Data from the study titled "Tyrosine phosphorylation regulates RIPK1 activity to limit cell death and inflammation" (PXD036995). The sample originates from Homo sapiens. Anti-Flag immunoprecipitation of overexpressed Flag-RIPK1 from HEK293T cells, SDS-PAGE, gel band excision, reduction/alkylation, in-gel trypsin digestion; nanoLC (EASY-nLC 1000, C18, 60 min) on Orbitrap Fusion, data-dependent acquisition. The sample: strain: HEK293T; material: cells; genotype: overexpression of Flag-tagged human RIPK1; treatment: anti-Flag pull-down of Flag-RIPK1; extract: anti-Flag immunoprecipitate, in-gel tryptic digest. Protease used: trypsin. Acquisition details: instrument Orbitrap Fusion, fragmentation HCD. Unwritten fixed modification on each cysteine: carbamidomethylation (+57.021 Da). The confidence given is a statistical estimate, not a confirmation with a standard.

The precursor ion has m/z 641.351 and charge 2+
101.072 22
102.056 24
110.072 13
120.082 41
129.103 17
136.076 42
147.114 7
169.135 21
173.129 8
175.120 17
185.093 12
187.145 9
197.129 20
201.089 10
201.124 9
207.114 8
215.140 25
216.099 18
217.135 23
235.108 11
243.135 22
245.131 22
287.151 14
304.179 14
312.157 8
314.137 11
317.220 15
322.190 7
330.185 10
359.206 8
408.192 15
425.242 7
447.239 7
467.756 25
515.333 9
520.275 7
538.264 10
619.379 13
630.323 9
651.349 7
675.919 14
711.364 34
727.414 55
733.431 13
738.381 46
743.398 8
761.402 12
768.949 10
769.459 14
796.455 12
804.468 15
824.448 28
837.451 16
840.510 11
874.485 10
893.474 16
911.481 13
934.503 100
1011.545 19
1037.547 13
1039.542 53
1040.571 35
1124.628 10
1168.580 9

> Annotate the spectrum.
175.120 y1+ +R, 322.190 y2+ +F, 538.264 y4+ +SE, 651.349 y5+ +L, 738.381 y6+ +S, 837.451 y7+ +V, 934.503 y8+ +P, 467.756 y8++, 235.108 b2+ +FS, 304.179 y2-H2O+, 330.185 b3-H2O+, 207.114 a2+, 102.056 imm(E), 120.082 imm(F)

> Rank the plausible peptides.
{"FSLPVSLSEFR": "99%"}

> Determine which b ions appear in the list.
b2.